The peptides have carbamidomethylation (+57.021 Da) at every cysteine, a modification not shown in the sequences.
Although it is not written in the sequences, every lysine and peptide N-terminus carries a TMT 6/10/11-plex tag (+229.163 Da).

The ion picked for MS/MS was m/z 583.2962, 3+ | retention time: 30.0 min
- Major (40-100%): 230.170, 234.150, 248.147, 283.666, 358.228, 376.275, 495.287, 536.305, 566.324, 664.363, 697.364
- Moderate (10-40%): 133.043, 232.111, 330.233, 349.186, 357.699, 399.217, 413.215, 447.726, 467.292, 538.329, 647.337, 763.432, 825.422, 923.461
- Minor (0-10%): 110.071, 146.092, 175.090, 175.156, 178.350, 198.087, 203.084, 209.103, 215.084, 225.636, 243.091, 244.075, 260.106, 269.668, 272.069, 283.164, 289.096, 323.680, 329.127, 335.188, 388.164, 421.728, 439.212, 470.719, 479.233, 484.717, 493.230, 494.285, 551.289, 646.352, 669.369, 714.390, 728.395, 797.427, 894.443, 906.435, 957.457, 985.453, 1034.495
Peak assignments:
- 376.275: y_1 +K
- 536.305: y_2 +C
- 664.363: y_3 +Q
- 763.432: y_4 +V
- 923.461: y_5 +C
- 358.228: b_1 +Q
- 495.287: b_2 +H
- 248.147: b_2++
- 566.324: b_3 +A
- 283.666: b_3++
- 697.364: b_4 +M
- 349.186: b_4++
- 825.422: b_5 +Q
- 413.215: b_5++
- 985.453: b_6 +C
- 493.230: b_6++
- 646.352: y_3-H2O
- 647.337: y_3-NH3
- 906.435: y_5-NH3
- 1034.495: y_6-NH3
- 484.717: b_6-NH3++
- 330.233: a_1
- 467.292: a_2
- 538.329: a_3
- 669.369: a_4
- 797.427: a_5
- 957.457: a_6
- 175.090: int(AM-CO)
- 203.084: int(AM)
- 209.103: int(HA)
- 232.111: int(MQ-CO)
- 260.106: int(MQ)
- 289.096: int(QC)
- 388.164: int(QCV)
- 110.071: imm H
- 133.043: imm C(cam)
- 230.170: intact tag
What it could be:
1. QHAMQCVQCK (confident)
Modified residues: only the fixed ones; Formula: C66[13C]8H124N20[15N]2O20S3; Calculated mass: 1746.8733 Da; Precursor error: -3.8 ppm; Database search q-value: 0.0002; Protein: Four and a half LIM domains protein 2 (FHL2, Q14192); Location: 157-166; Organism: Homo sapiens; Observed mass: 1746.867 Da

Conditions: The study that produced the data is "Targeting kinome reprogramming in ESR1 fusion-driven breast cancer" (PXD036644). Species in the dataset: Homo sapiens and Mus musculus. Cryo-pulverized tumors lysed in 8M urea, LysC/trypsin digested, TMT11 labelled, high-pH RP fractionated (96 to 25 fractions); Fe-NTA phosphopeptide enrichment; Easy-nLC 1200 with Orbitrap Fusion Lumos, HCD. Experimental condition: material: patient-derived xenograft tumor; clinical group: ER-positive breast cancer; fraction: 04. Protease used: trypsin. MS/MS fragmentation: HCD.